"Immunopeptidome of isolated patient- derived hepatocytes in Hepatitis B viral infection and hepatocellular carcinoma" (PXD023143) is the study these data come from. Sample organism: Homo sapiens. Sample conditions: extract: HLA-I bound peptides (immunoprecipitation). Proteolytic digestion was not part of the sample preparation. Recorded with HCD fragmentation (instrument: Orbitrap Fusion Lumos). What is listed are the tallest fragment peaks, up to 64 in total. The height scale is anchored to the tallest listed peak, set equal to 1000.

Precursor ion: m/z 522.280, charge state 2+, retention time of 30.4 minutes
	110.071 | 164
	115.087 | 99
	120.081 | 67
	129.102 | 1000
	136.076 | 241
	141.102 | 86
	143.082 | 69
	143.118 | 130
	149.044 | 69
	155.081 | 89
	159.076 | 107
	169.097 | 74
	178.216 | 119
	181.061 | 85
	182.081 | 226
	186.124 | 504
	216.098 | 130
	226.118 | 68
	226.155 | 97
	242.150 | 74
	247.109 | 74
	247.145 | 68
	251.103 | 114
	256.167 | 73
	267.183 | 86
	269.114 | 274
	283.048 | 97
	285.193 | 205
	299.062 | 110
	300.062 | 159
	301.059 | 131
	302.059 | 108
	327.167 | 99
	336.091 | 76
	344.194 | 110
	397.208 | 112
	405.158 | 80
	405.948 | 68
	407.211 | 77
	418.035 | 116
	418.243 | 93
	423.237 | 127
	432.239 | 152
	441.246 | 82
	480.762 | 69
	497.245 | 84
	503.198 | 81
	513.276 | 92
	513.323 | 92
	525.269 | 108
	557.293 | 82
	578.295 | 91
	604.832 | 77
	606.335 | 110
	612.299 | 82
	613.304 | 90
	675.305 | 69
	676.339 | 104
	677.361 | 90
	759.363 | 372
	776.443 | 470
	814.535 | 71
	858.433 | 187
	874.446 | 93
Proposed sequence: GKVFSQKSY (0.99)
Modified residues: none; Chemical formula: C48H74N12O14; Theoretical neutral mass: 1042.5447 Da; Bond coverage: 7 of 8; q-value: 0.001; Organism: Homo sapiens; Observed mass: 1042.545 Da; Residues whose order the peaks leave open: G1-K2
Ion assignments:
- y1, 182.081
- y2, 269.114
- y3, 397.208
- y4, 525.269
- y5, 612.299
- y6, 759.363
- y7, 858.433
- b2, 186.124
- b3, 285.193
- y2-H2O, 251.103
- b2-NH3, 169.097
- b3-H2O, 267.183
- b8-NH3 2+, 423.237
- precursor-H2O 2+, 513.276
- int(SQK), 344.194
- imm. F, 120.081
- imm. Y, 136.076